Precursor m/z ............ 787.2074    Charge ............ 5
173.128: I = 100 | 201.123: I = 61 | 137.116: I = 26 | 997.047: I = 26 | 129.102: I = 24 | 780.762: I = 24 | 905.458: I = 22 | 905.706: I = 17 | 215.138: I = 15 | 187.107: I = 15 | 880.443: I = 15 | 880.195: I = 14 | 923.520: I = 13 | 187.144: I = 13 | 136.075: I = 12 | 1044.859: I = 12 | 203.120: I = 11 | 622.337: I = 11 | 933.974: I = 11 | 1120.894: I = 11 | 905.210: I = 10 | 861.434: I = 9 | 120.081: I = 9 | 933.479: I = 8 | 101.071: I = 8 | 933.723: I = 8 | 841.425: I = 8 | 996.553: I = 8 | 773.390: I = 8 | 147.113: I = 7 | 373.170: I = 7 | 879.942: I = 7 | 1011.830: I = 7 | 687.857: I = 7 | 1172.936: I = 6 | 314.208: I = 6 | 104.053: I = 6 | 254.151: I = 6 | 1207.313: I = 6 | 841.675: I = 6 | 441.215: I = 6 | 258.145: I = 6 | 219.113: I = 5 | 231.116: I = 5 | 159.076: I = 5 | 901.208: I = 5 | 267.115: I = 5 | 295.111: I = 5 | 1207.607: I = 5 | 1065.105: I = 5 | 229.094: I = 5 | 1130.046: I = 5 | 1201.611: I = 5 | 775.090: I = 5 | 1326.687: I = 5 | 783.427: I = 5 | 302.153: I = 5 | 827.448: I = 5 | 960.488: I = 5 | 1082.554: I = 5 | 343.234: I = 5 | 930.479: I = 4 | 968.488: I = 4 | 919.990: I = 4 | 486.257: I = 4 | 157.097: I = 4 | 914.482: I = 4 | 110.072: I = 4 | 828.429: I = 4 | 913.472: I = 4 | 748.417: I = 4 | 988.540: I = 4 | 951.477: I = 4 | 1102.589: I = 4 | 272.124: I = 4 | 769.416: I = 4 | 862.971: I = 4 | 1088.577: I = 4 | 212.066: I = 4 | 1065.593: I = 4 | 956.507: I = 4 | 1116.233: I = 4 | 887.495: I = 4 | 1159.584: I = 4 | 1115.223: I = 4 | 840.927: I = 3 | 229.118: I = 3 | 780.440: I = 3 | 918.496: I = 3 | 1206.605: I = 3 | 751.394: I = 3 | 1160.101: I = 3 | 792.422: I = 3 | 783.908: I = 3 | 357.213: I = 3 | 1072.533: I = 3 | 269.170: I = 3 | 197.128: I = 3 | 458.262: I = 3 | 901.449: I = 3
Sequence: TVITGVDIVMNHHLQETSFTKEAYKKYIKDYMK at M+1
Confidence: more likely than not
Lower-ranked matches: TVITGVDIVMNHHLQ[Deamidated]ETSFTKEAYKKYIKDYMK - less likely
The extra dalton could be deamidation or an isotope peak.
Source protein: Translationally-controlled tumor protein (TPT1, P13693)
Location: 65-97
Protein's organism: Homo sapiens
Precursor neutral mass: 3931.001 Da (M+1 peak)
What each peak is under the best match: 147.113 = y1+, 441.215 = y3+, 960.488 = y7+, 1088.577 = y8+, 1011.830 = y24+++, 1044.859 = y25+++, 1082.554 = y26+++, 1120.894 = y27+++, 1172.936 = y29+++, 1206.605 = y30+++, 201.123 = b2+, 314.208 = b3+, 129.102 = y1-H2O+, 173.128 = a2+, 258.145 = int. TGV, 272.124 = int. GVD, 357.213 = int. IKD, 373.170 = int. TGVD, 101.071 = immonium Q, 104.053 = immonium M, 110.072 = immonium H, 120.081 = immonium F, 136.075 = immonium Y

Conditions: The origin of the sample is Homo sapiens. MS/MS fragmentation: HCD.